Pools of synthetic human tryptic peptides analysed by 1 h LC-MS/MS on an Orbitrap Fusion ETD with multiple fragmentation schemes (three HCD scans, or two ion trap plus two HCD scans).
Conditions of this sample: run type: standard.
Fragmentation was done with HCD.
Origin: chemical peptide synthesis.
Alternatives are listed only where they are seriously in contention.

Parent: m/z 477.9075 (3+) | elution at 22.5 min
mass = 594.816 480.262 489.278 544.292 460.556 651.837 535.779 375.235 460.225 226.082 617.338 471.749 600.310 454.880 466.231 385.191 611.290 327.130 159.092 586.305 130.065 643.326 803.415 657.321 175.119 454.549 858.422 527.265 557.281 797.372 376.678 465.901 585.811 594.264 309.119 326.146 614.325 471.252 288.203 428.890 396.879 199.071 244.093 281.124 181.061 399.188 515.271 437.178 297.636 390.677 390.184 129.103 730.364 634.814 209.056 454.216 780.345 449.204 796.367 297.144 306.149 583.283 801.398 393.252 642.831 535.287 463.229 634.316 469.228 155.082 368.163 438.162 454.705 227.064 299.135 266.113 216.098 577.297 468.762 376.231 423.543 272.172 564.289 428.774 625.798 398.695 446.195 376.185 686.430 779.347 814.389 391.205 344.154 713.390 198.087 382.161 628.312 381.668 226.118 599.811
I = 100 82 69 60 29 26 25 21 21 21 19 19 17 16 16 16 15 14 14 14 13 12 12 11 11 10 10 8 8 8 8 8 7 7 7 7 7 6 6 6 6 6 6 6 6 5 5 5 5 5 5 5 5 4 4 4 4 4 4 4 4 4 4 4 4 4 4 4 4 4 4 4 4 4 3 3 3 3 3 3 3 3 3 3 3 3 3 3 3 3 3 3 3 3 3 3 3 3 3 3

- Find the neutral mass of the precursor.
  1430.701 Da; that is (m/z − 1.00728) times 3.

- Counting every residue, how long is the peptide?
  It has 11 residues.

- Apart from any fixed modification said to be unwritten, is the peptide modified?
  No reportable modification.

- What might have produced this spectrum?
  {"ENTQRWQNSLR": "99%"}

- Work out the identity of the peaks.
  594.816 (y9 2+); 480.262 (y7 2+); 489.278 (y4); 544.292 (y8 2+); 651.837 (y10 2+); 535.779 (y8-NH3 2+); 375.235 (y3); 226.082 (b2-H2O); 617.338 (y5); 471.749 (y7-NH3 2+); 600.310 (y5-NH3); 611.290 (b5-H2O); 327.130 (b3-H2O); 159.092 (Imm-W); 586.305 (y9-NH3 2+); 643.326 (y10-NH3 2+); 803.415 (y6); 175.119 (y1); 797.372 (b6-H2O); 585.811 (y9-H2O 2+); 326.146 (internal-NTQ-H2O); 471.252 (y7-H2O 2+); 288.203 (y2); 396.879 (y9 3+); 244.093 (b2); 399.188 (b6-H2O 2+); 306.149 (b5-H2O 2+); 642.831 (y10-H2O 2+); 535.287 (y8-H2O 2+); 227.064 (b2-NH3); 216.098 (a2); 344.154 (internal-NTQ)